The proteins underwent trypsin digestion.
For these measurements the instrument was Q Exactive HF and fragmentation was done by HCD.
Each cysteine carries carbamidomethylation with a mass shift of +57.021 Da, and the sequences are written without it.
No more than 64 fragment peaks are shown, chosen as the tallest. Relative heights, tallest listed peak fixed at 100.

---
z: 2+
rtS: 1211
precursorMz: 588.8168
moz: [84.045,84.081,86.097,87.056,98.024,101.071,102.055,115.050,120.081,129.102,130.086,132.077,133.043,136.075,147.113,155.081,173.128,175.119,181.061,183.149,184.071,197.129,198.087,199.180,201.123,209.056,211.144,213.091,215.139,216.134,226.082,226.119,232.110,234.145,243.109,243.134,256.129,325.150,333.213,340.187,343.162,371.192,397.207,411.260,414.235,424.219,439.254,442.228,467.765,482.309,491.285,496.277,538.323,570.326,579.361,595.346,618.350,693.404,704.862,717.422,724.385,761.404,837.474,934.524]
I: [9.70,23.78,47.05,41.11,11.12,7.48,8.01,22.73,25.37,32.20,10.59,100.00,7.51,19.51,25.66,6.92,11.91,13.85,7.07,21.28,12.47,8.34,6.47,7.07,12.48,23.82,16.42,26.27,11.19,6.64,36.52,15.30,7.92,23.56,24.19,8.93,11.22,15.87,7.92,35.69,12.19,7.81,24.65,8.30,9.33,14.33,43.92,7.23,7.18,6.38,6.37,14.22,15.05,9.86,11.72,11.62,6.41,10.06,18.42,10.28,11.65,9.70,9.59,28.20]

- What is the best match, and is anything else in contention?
    NQPLEVVYSK | confident, 99%

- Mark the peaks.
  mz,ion
147.113,y1
234.145,y2
397.207,y3
496.277,y4
595.346,y5
724.385,y6
837.474,y7
934.524,y8
467.765,y8++
243.109,b2
129.102,y1-H2O
130.086,y1-NH3
216.134,y2-H2O
226.082,b2-NH3
87.056,a1
340.187,internal-PLE
439.254,internal-PLEV
538.323,internal-PLEVV
84.045,imm. E-H2O
84.081,imm. K-NH3
86.097,imm. L/I
101.071,imm. Q
102.055,imm. E
136.075,imm. Y

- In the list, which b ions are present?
  b2.